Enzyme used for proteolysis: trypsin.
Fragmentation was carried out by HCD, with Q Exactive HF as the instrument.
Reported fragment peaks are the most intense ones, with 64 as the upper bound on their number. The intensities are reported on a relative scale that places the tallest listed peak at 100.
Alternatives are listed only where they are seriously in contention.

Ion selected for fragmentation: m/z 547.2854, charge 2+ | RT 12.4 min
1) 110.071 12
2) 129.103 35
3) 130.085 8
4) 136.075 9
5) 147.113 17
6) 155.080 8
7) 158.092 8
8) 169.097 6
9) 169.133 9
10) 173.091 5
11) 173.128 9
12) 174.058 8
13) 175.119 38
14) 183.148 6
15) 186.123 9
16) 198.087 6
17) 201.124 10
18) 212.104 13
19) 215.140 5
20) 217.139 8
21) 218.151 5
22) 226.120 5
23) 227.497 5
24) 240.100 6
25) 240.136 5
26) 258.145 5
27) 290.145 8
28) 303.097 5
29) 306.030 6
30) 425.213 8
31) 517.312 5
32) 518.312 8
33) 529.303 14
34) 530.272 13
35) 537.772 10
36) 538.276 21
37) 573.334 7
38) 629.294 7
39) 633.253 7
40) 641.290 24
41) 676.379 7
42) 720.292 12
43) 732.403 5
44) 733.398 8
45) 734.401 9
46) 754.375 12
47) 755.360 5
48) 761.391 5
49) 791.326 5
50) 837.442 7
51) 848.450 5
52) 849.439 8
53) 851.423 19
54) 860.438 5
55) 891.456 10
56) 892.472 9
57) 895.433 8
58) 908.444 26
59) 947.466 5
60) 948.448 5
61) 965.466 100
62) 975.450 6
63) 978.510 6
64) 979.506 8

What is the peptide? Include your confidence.
KGGPLSESYR, 99%

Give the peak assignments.
175.119 [y1], 425.213 [y3], 641.290 [y5], 754.375 [y6], 851.423 [y7], 908.444 [y8], 965.466 [y9], 186.123 [b2], 158.092 [y1-NH3], 948.448 [y9-NH3], 169.097 [b2-NH3], 226.120 [b3-NH3], 538.276 [precursor-H2O^2], 155.080 [internal GP], 173.128 [internal LS-CO], 201.124 [internal LS], 212.104 [internal GGP], 136.075 [imm(Y)]

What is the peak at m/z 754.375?
For m/z 754.375, the assignment is y6: the last 6 residues (LSESYR), charge 1+.